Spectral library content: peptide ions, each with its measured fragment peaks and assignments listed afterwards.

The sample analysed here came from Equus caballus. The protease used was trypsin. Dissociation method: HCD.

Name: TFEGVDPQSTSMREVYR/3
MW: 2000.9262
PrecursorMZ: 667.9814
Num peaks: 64
141.066 2
145.060 4
145.097 3
147.113 3
158.094 3 y1-NH3
159.076 2 EG-CO internal
159.091 15
173.092 2
173.128 4
175.119 19 y1
176.107 4
177.101 4
180.101 4
186.076 1
187.071 6 EG internal
187.108 2
197.128 2
198.124 1 PQ-CO internal
201.123 4
212.102 3
215.138 1
221.093 2
221.128 74 a2
226.119 7 PQ internal
226.155 2
237.123 2
240.134 3
244.165 8
249.123 17 b2
268.130 2
274.102 4
277.117 4 FE internal
288.204 1
338.182 2 y2
359.028 4
360.029 4
387.270 2
428.248 3
437.250 3 y3
460.181 1
471.230 4
506.250 1
516.312 3
564.776 3 y9 2+
645.355 6
660.312 2
662.330 2
677.332 100 y11 2+
734.845 6 y12 2+
756.384 2
774.403 9
812.889 15 y14 2+
854.422 4
868.404 5 y15-H2O 2+
875.447 17
877.414 15 y15 2+
941.447 7
1024.486 2 y8-NH3
1061.522 6
1111.521 6 y9-NH3
1151.546 2
1179.552 2
1239.571 2 y10-NH3
1336.637 2 y11-NH3
Conf.: 99%

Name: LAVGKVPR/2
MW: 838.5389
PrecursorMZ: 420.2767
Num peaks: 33
143.118 16 AV-CO internal
147.114 3
149.024 35
157.134 34 a2
159.076 3
171.112 3 AV internal
175.119 25 y1
185.129 41 b2
186.123 11 GK internal
187.144 13
197.129 4 VP internal
212.139 4
213.087 4
241.657 3 y4-NH3 2+
244.166 3
255.146 20 y2-NH3
272.172 21 y2
278.682 12 y5 2+
285.192 4 VGK internal
328.215 21 y6 2+
363.733 13 y7 2+
371.240 16 y3
384.262 4 VGKV internal
401.235 3
415.196 3
432.222 3
499.336 11 y4
545.302 4
556.357 100 y5
655.425 50 y6
656.331 5
673.368 12
726.462 14 y7
Conf.: 99%

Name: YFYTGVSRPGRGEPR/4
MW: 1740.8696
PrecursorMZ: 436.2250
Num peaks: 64
147.044 8
147.113 9
158.093 6 y1-NH3
159.077 5 TG internal
173.129 21
175.119 50 y1
185.165 20
187.144 8
192.102 19 y3-H2O 2+
201.123 5
210.950 17
227.103 5 EP internal
234.144 5
235.145 8
237.123 22
240.135 7
246.124 8
255.144 7 y2-NH3
272.172 100 y2
283.144 73 a2
311.138 6 b2
357.215 5
363.240 8
423.564 21 y12 3+
432.265 5
448.736 5
458.238 5 y4
477.917 50 y13 3+
485.266 5
497.763 9 y9-NH3 2+
499.261 8
506.266 6
521.279 6
526.945 9 y14 3+
527.276 14 y14 3+ isotope
545.340 6
548.301 5
555.304 5
556.802 5
563.311 5
566.799 15
575.806 35 y11-NH3 2+
580.796 24
581.305 6
582.416 6
584.320 18 y11 2+
595.373 6
598.294 6
604.827 7
626.331 38 y12-NH3 2+
631.323 6
634.846 9 y12 2+
635.340 9
640.333 17
649.849 9
654.333 6 y6-NH3
658.358 21
673.433 5
696.880 9
708.365 6
751.386 7 y7-NH3
803.435 18
879.450 6
980.491 6
Conf.: 99%

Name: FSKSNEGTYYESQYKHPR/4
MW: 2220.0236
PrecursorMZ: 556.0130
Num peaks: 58
147.113 27
157.097 68
157.107 7 y1-H2O
157.134 6
159.077 6 GT internal
159.113 11
162.091 11
169.135 10
175.119 71 y1
185.092 27
187.144 57
198.088 6 SQ-H2O internal
199.108 9
202.084 10 SN internal
207.113 27 a2
215.139 27
216.098 10 SQ internal
226.119 13
231.124 13
240.134 6
255.144 9 y2-NH3
265.119 11 TY internal
272.172 100 y2
283.142 7
292.165 6 YK internal
293.113 9 YE internal
299.138 33 YY-CO internal
327.133 7 YY internal
409.230 67 y3
428.277 6
450.234 10 b4
458.245 27 y7 2+
462.786 12
464.757 9
490.196 8
513.286 31
522.765 36 y8 2+
528.326 7
537.324 25 y4
546.810 25
547.294 10
604.300 46 y9 2+
609.282 7
655.350 37
684.399 8
685.826 11 y10 2+
686.324 22
700.392 46 y5
828.448 11 y6
896.458 8
898.469 33 y7-NH3
915.482 52 y7
918.410 8
928.512 93
1044.519 29 y8
1207.575 8 y9
1356.751 7
2220.874 7
Conf.: 99%

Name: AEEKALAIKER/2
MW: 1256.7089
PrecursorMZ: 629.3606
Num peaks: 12
155.081 20
173.092 47 a2
175.119 85 y1
187.144 14
201.087 40 b2
215.140 10
240.134 60
545.336 13 y4
612.315 13
616.377 82 y5
729.462 74 y6
800.503 100 y7
Conf.: 99%

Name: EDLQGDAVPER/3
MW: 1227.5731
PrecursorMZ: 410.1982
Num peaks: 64
140.082 3
141.065 3
143.118 3
147.113 3
157.108 2 y1-H2O
157.134 7
158.092 9 y1-NH3
169.061 3
173.056 2 GD internal
175.119 73 y1
181.060 4
183.113 6
186.088 2 QG internal
187.144 9
197.129 2 VP internal
198.087 4
199.072 5
199.108 11 PE-CO internal
201.087 2
201.110 13 y3 2+
201.124 5 DL-CO internal
226.119 4
227.067 5 b2-H2O
227.102 10 PE internal
229.117 3 DL internal
242.150 9 LQ internal
244.093 3 GDA internal
244.129 4
245.077 10 b2
252.097 3
269.125 5
271.092 2
283.103 4
284.087 7
286.150 3 y2-H2O
287.134 5 y2-NH3
294.144 5
301.114 8 QGD internal
304.161 14 y2
309.119 3
312.154 6
314.146 5
316.114 4
327.131 3
339.166 3
340.149 8 b3-H2O
354.140 2
355.125 5
357.177 6 DLQ internal
382.254 3
383.205 5 y3-H2O
384.187 13 y3-NH3
397.172 3
401.214 100 y3
408.188 3
414.196 3 DLQG internal
468.210 5 b4-H2O
500.282 5 y4
507.266 3
525.232 2 b5-H2O
534.252 2
543.245 3 b5
571.321 5 y5
671.311 2
Conf.: 99%